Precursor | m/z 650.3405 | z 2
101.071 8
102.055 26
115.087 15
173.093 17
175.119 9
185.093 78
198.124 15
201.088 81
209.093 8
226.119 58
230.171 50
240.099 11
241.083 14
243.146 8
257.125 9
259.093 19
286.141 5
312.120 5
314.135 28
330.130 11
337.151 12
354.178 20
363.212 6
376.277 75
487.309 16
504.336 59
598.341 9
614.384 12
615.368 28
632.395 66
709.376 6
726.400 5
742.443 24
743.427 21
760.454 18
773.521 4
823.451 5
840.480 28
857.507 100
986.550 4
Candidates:
1) (ac)-AAEEPQQQK(tmt): almost certain, 99%
Calculated mass: 1298.6669 Da
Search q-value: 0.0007
Source protein: Ubiquitin thioesterase OTUB1 (OTUB1, Q96FW1)
Organism: Homo sapiens
Fragment annotation: immonium Q (101.071) | immonium E (102.055) | AE-CO internal (173.093) | b2 (185.093) | PQ-CO internal (198.124) | AE internal (201.088) | PQ internal (226.119) | cleaved tag (230.171) | EE-H2O internal (241.083) | QQ internal (257.125) | EE internal (259.093) | a3 (286.141) | AEE-H2O internal (312.120) | b3 (314.135) | AEE internal (330.130) | PQQ internal (354.178) | y1 (376.277) | y2-NH3 (487.309) | y2 (504.336) | y3-H2O (614.384) | y3-NH3 (615.368) | y3 (632.395) | y4-H2O (742.443) | y4-NH3 (743.427) | y4 (760.454) | y5-NH3 (840.480) | y5 (857.507) | y6 (986.550)

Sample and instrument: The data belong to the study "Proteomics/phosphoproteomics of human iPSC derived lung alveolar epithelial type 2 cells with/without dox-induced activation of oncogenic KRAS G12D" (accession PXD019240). The origin of the sample is Homo sapiens. Sample conditions: strain: iPSC line with NKX2-1 GFP and SFTPC tdTomato reporters; material: iPSC-derived alveolar epithelial type 2 cells; genotype: doxycycline-inducible KRAS G12D in AAVS1; extract: whole proteome; tmt mix: doxycycline vs vehicle. Digestion protease: trypsin. Source instrument: Q Exactive HF-X. Where isotope peaks gave a fragment's charge, it was converted to its singly charged m/z.